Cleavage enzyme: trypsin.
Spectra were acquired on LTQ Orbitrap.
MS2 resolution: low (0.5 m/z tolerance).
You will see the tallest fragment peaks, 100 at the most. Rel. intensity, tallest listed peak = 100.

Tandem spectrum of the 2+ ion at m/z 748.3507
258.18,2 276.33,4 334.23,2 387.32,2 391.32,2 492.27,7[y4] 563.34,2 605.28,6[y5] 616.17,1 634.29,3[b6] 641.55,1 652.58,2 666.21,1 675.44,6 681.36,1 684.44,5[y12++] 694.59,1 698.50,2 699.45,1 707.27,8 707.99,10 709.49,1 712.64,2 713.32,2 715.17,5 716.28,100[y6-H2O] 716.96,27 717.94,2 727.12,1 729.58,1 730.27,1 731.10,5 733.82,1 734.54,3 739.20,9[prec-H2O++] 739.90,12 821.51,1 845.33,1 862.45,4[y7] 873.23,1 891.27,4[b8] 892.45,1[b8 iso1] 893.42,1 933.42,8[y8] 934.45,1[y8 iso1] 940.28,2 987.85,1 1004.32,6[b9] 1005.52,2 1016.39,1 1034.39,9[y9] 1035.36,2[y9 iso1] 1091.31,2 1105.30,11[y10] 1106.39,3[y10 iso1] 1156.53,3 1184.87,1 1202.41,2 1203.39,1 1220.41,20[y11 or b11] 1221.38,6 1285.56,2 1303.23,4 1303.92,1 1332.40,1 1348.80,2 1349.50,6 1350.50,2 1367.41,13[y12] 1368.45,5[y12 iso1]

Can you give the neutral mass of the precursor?
Subtract 1.00728 from the m/z and multiply the result by 2: 1494.687 Da.

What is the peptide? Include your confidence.
KM(+15.99)DATAQELSEEK
Probability correct: 0.99
Alternative assignments: nothing close

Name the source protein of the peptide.
Malate dehydrogenase, cytoplasmic (Os10g0478200, Q7XDC8), residues 312 to 324.

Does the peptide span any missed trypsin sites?
1 left uncut: after K1.